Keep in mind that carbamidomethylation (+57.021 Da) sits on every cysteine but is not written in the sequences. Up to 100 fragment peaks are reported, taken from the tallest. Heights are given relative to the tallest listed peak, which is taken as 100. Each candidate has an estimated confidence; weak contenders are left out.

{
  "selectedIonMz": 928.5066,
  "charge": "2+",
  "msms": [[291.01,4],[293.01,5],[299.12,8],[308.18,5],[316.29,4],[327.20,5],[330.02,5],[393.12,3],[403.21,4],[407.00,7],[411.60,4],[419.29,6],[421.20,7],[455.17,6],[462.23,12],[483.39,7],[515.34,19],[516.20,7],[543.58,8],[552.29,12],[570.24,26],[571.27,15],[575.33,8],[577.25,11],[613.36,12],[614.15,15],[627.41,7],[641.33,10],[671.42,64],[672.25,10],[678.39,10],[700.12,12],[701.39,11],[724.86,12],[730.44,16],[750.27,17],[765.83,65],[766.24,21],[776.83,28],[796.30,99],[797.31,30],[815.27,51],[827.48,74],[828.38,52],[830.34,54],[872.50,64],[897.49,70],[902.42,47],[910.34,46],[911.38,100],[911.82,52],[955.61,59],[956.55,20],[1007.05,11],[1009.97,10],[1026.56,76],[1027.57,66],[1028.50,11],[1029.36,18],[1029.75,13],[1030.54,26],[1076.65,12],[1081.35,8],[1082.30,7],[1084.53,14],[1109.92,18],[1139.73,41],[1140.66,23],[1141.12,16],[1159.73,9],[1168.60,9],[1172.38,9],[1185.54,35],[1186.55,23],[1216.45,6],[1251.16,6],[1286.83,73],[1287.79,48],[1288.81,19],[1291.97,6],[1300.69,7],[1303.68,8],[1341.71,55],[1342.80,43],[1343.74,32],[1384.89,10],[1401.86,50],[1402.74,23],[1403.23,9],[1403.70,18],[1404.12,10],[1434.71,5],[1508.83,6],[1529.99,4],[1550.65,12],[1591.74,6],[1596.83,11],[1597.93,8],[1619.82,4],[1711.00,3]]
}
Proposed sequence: YYKDFLAQGVRPSALK
Assignment confidence: almost certain, 99%
Modified residues: none
Formula: C87H134N22O23
Error: -0.3 ppm
Cleavages seen: 10 of 15
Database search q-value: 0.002
Precursor neutral mass: 1854.999 Da
Explained peaks:
1026.56 → y10
827.48 → y8
1286.83 → y12
765.83 → y14++
671.42 → y6
955.61 → y9
1341.71 → b11
830.34 → b6
1401.86 → y13
1287.79 → y12 iso1
1342.80 → b11 iso1
1139.73 → y11
1185.54 → b10
570.24 → b4
1402.74 → y13 iso1
1140.66 → y11 iso1
1186.55 → b10 iso1
956.55 → y9 iso1
515.34 → y5
552.29 → b4-H2O
701.39 → y13++
1596.83 → b14
672.25 → y6 iso1
1168.60 → b10-NH3
299.12 → a2
1597.93 → b14 iso1
516.20 → y5 iso1
455.17 → b3
1508.83 → b13-NH3
327.20 → b2
1529.99 → y14

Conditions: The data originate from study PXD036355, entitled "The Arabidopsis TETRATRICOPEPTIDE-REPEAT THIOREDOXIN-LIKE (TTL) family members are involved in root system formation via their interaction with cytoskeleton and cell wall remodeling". The material is from Arabidopsis thaliana. Sample conditions: material: seedlings (2-week-old); extract: anti-GFP immunoprecipitate. Proteolysis: trypsin. Spectra from Orbitrap Fusion. The fragment scans are low resolution (about ±0.5 m/z).